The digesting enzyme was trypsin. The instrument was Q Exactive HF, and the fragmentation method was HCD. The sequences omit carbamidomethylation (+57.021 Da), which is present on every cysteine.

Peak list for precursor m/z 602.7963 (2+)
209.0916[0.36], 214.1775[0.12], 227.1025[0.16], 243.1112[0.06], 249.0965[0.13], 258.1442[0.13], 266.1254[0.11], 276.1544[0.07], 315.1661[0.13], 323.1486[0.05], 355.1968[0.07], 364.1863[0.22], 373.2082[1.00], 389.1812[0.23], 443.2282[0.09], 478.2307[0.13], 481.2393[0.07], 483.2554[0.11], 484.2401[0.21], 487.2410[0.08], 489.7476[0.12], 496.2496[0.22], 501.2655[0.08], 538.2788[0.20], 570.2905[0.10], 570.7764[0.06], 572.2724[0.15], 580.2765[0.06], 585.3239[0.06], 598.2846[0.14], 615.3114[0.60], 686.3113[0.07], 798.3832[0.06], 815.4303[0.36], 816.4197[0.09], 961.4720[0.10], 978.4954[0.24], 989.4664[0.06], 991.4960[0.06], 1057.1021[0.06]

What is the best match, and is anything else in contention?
{"EPYK[Lactyl]NQPEK": "90%"}

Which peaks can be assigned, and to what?
209.0916	b2-H2O
227.1025	b2
243.1112	internal NQ
258.1442	y2-H2O
276.1544	y2
315.1661	internal K[Lactyl]N
355.1968	y3-H2O
364.1863	internal YK[Lactyl]
373.2082	y3
443.2282	internal K[Lactyl]NQ
478.2307	internal YK[Lactyl]N
481.2393	y7-NH3 2+
483.2554	y4-H2O
484.2401	y4-NH3
489.7476	y7 2+
501.2655	y4
538.2788	y8 2+
572.2724	b4-H2O
598.2846	y5-NH3
615.3114	y5
686.3113	b5-H2O
815.4303	y6
961.4720	y7-NH3
978.4954	y7

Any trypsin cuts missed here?
No.

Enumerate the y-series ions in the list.
y2, y3, y4, y5, y6, y7 and y8.

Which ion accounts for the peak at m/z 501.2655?
The signal at m/z 501.2655 is annotated y4: the last 4 residues (QPEK), charge 1+.